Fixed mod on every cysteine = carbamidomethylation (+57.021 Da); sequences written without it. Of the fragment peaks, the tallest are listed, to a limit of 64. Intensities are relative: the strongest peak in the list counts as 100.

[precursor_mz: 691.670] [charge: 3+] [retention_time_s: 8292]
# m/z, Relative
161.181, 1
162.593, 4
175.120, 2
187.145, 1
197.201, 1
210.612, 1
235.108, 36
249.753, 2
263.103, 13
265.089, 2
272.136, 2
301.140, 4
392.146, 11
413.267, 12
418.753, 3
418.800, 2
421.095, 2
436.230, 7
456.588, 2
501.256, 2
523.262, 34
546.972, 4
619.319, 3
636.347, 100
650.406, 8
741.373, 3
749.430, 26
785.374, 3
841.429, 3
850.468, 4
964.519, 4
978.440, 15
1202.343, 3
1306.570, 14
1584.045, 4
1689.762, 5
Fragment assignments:
| m/z | ion |
|---|---|
| 175.120 | y1 |
| 436.230 | y3 |
| 523.262 | y4 |
| 636.347 | y5 |
| 749.430 | y6 |
| 964.519 | y8 |
| 741.373 | y12^2+ |
| 841.429 | y14^2+ |
| 263.103 | b2 |
| 392.146 | b3 |
| 978.440 | b8 |
| 272.136 | y2-NH3 |
| 619.319 | y5-NH3 |
| 1306.570 | b11-H2O |
| 235.108 | a2 |
Best match: DFELSKEEMNTILSFNR, probability 0.99
Molecular formula: C90H141N23O31S
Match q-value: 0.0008
Measured neutral mass: 2071.988 Da
Peptide ends: one end was not made by the enzyme
Residues whose order the peaks leave open: D1-F2, L4-S5, K6-E8, N10-T11, F15-N16

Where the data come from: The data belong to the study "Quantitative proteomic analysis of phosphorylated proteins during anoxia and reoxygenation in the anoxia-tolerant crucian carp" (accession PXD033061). The sample originates from Carassius carassius. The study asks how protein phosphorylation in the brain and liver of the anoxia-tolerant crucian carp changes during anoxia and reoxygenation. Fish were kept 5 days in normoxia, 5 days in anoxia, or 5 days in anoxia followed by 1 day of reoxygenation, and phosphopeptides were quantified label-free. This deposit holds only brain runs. Conditions of this sample: material: brain; extract: phosphopeptides (TiO2 enrichment). Digest: trypsin. MS used: Q Exactive.